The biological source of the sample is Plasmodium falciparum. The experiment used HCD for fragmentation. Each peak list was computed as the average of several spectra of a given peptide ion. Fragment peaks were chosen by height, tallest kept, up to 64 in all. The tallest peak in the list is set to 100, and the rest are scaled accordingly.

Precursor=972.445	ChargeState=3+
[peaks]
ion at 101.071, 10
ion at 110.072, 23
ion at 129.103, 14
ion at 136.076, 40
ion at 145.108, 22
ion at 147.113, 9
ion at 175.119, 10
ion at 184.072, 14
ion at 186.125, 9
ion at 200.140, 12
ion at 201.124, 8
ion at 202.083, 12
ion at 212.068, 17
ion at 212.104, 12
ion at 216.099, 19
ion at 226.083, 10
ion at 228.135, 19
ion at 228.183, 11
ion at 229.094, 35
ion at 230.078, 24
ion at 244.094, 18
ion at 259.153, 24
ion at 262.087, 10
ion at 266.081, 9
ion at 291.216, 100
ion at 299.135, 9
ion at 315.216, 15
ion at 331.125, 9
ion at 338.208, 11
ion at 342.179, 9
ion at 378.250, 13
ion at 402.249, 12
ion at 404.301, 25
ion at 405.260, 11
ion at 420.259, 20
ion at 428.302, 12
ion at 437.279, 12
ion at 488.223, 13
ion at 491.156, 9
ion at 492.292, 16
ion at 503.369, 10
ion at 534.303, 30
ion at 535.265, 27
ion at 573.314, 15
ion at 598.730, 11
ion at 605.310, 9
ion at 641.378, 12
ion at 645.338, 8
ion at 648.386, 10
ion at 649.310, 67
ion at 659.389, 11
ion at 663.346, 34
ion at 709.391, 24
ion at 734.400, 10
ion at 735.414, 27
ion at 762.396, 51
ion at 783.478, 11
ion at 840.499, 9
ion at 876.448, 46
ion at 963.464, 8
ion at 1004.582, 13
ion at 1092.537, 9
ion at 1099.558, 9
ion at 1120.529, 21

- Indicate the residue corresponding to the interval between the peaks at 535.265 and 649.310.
  The peaks are 114.045 apart, matching asparagine (N) with residue mass 114.043.

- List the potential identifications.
  - [+144.1021]-NFENINSQTC[+57.0215]TNDIDENVENEK[+144.1021] - confident

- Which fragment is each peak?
  y1 291.216 | y2 420.259 | y3 534.303 | y4 663.346 | y8 1120.529 | b1 259.153 | b3 535.265 | b4 649.310 | b5 762.396 | b7 963.464 | y2-H2O 402.249 | y4-H2O 645.338 | a5 734.400 | internal-TND 331.125 | internal-NIN 342.179 | internal-C[+57.0215]TND 491.156 | imm. Q 101.071 | tag ion 145.108

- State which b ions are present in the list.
  b1, b3, b4, b5 and b7.

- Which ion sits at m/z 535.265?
  Peak m/z 535.265 -> b3: the first 3 residues (NFE), charge 1+.

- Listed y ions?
  y1, y2, y3, y4 and y8.